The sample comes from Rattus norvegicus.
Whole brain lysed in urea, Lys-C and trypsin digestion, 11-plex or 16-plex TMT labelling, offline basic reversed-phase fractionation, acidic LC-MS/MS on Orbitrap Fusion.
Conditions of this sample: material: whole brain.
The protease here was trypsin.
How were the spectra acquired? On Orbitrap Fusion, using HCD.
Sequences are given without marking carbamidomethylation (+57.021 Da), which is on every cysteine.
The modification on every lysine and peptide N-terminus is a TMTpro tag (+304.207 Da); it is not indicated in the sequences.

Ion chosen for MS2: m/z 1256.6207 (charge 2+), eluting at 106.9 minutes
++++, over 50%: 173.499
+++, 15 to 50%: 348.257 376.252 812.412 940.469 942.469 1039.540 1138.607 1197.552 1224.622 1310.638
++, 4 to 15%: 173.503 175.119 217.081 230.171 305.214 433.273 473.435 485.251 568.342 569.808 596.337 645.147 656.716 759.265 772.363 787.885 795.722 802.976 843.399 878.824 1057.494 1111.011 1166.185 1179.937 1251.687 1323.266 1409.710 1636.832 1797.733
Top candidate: AGYTDQVVIGM(+15.99)DVAASEFYR
Certainty: 99%
Theoretical neutral mass: 2511.2276 Da; Precursor mass error: -0.3 ppm; Explained intensity: 63%; Bond coverage: 14 of 19; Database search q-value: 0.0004; Observed mass: 2511.227 Da; Order taken from the database: T4-D5, G10-M11, A15-E17, F18-Y19
Ions assigned:
| m/z | ion |
|---|---|
| 1224.622 | precursor-CH4SO(2+) |
| 942.469 | y8 |
| 812.412 | b5 |
| 940.469 | b6 |
| 376.252 | b1 |
| 1197.552 | y11-CH4SO |
| 1138.607 | b8 |
| 1039.540 | b7 |
| 348.257 | a1 |
| 1310.638 | y12-CH4SO |
| 485.251 | y3 |
| 1409.710 | y13-CH4SO |
| 843.399 | y7 |
| 596.337 | b3 |
| 1251.687 | b9 |
| 433.273 | b2 |
| 305.214 | whole tag |
| 568.342 | a3 |
| 1057.494 | y9 |
| 1636.832 | y15-CH4SO |
| 217.081 | int(TD) |
| 175.119 | y1 |
| 772.363 | y6 |